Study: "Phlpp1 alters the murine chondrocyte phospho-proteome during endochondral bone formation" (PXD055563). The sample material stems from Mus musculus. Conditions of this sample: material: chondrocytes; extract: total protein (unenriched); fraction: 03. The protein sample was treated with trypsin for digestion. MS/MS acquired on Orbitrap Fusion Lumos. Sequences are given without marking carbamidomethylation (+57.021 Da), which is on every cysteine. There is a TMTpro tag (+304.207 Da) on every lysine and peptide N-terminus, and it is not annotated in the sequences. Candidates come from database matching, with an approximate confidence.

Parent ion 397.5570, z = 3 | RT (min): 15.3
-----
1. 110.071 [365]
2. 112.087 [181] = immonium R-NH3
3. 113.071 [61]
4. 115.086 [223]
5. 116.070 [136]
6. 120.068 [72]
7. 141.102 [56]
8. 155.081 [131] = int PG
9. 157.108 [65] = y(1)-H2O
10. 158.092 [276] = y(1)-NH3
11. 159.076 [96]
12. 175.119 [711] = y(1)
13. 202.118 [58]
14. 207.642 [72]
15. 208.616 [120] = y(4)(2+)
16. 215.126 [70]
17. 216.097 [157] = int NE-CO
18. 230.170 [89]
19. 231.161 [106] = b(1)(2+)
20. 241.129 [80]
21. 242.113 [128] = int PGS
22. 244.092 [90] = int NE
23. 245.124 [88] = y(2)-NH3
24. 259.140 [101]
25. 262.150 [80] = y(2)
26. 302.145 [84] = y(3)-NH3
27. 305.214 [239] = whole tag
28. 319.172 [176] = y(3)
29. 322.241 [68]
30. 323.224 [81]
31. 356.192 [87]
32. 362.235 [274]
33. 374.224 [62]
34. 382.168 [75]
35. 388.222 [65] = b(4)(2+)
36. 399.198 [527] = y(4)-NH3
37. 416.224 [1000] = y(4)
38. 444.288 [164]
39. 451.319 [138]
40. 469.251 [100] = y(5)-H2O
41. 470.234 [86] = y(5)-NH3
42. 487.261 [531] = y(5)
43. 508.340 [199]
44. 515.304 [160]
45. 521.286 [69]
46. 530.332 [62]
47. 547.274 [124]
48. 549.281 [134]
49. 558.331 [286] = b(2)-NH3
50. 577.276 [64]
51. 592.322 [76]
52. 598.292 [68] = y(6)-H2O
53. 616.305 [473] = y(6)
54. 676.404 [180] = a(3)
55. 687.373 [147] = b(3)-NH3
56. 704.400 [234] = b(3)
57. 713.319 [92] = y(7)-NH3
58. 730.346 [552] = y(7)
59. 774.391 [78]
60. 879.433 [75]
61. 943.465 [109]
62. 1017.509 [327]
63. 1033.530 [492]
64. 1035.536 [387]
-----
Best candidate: RNEAPGSR
Confidence in the match: 99%
Modifications: only the fixed ones
Error: +0.3 ppm
Source protein: Golgi membrane protein 1 (Golm1, Q91XA2)
Organism: Mus musculus
Order taken from the database: none